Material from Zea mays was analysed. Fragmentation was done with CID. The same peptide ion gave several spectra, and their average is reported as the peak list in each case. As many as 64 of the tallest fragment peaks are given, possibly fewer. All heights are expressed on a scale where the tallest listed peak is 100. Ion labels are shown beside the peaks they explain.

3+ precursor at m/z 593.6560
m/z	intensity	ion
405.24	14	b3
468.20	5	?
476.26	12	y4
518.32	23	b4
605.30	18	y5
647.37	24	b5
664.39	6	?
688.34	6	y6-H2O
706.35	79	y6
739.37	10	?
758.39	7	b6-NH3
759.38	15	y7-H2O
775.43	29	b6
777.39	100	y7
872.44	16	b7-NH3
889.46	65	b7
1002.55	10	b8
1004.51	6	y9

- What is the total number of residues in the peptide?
  Number of residues: 15.

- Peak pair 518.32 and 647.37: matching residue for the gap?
  The separation is 129.05, consistent with glutamate (E) at residue mass 129.04.

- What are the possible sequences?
  KYIIEQNLATESELK
ID confidence: very strong
Other candidates: none

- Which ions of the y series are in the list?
  y4, y5, y6, y7 and y9.

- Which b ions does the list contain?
  b3, b4, b5, b6, b7 and b8.